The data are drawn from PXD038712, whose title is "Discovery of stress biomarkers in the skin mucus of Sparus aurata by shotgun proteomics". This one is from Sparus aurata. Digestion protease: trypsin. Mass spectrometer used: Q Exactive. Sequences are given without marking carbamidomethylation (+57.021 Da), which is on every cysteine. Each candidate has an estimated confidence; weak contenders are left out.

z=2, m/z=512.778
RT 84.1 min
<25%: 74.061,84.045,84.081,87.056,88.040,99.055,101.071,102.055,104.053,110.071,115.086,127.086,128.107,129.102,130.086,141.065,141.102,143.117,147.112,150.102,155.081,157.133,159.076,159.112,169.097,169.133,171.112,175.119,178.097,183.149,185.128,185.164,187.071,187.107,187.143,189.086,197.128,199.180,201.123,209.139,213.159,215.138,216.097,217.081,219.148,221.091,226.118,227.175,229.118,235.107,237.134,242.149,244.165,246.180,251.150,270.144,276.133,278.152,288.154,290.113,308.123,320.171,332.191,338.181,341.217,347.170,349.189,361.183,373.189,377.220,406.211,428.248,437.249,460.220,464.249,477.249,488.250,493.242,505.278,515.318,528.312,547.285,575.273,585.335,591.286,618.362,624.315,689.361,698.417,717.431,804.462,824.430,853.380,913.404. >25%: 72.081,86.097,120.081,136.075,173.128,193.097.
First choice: TVSLFQAMK
Assignment confidence: 99%
Modified residues: none | Calculated monoisotopic mass: 1023.5423 Da | Intensity explained: 52% | Bonds covered: 7 of 8 | From protein: Plectin b (LOC115567390, A0A671WSJ2) | Protein positions: 3157-3165 | Precursor neutral mass: 1023.541 Da | Stretches of unproven order: T1-V2
Peak annotations:
173.128,a2
86.097,imm L/I
72.081,imm V
120.081,imm F
201.123,b2
129.102,y1-H2O
147.112,y1
824.430,y7
84.081,imm K-NH3
101.071,imm Q
130.086,y1-NH3
74.061,a1
159.112,VS-CO internal
349.189,y3
624.315,y5
84.045,imm Q-NH3
104.053,imm M
278.152,y2
276.133,FQ internal
187.107,VS internal
347.170,FQA internal
477.249,y4
270.144,b3-H2O
288.154,b3
460.220,y4-NH3
169.097,VS-H2O internal